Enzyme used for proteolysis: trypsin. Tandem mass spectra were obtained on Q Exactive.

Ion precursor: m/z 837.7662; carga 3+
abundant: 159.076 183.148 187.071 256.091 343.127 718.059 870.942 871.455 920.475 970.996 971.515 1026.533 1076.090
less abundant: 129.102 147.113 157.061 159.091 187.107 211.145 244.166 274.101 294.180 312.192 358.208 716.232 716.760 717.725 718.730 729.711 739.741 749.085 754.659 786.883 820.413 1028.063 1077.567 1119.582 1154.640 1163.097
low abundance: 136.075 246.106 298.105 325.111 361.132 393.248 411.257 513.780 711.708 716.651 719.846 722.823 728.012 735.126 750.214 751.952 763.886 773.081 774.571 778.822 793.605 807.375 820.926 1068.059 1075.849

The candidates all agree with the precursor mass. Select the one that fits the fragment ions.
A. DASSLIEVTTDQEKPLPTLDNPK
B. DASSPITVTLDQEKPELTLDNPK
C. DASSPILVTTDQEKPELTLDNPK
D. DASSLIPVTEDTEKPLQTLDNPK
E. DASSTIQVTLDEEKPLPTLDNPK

Candidate B.

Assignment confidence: 0.99
Assigned peaks: 129.102 y1-H2O | 147.113 y1 | 159.076 a2 | 183.148 PI-CO internal | 187.071 b2 | 211.145 PI internal | 244.166 y2 | 246.106 a3 | 256.091 b3-H2O | 274.101 b3 | 294.180 PIT-H2O internal | 312.192 PIT internal | 343.127 b4-H2O | 358.208 y3 | 361.132 b4 | 411.257 PITV internal | 513.780 y9 2+ | 763.886 y13 2+ | 820.413 y14 2+ | 870.942 y15 2+ | 920.475 y16 2+ | 970.996 y17 2+ | 1026.533 y9 | 1076.090 y19 2+ | 1119.582 y20 2+ | 1154.640 y10 | 1163.097 y21 2+